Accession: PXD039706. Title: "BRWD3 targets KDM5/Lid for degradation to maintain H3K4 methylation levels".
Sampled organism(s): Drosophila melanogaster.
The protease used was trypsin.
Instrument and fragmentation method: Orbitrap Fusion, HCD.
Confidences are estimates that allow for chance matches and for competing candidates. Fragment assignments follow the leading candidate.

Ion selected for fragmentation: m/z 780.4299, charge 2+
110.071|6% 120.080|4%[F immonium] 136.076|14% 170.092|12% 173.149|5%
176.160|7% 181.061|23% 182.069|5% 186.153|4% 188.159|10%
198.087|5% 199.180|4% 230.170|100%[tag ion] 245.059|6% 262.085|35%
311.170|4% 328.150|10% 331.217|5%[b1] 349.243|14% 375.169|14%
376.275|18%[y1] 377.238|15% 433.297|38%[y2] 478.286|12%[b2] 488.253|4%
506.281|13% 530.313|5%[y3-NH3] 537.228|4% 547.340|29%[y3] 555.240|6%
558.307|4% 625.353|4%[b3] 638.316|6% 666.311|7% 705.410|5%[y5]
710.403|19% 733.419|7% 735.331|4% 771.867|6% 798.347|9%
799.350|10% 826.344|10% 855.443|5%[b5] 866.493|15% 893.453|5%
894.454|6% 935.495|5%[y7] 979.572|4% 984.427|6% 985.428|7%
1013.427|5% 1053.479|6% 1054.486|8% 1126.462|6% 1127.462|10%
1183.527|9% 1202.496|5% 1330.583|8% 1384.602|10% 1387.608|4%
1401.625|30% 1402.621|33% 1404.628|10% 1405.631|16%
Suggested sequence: [+229.1629]-TFFTETGNGK[+229.1629] - confident, 99%
Modifications: a TMT 6/10/11-plex tag on the N-terminus and a TMT 6/10/11-plex tag on K10
Formula: C65[13C]8H112N14[15N]2O21
Theoretical neutral mass: 1558.8397 Da
Matched intensity: 31%
Bonds covered: 7 of 9
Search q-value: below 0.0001
Organism: Drosophila melanogaster